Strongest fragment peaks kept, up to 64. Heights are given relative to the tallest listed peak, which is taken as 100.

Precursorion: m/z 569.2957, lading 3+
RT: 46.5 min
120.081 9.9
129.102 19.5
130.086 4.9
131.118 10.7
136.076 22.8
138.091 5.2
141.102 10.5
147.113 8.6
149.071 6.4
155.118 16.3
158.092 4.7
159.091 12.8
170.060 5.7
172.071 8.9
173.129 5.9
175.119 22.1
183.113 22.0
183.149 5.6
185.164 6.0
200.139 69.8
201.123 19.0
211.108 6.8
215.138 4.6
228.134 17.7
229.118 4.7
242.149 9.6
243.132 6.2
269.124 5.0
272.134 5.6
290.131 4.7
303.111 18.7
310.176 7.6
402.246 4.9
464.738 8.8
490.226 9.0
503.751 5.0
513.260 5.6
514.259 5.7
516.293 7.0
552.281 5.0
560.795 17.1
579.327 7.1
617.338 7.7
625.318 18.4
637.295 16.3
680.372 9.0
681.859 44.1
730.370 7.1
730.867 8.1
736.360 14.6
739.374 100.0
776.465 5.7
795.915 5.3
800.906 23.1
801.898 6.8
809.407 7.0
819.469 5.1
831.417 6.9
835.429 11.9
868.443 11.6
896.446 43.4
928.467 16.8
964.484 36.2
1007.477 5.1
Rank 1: unassigned
A peptide near this m/z would explain some peaks: NGMVVFGNDGK [z=2] - y1 147.113, b2 172.071, b3 303.111, y5 490.226, y6 637.295, y7 736.360, y8 835.429

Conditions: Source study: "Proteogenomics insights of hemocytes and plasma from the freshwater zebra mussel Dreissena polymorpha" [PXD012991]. Sample from Dreissena polymorpha. Digested with trypsin. Spectra from Q Exactive.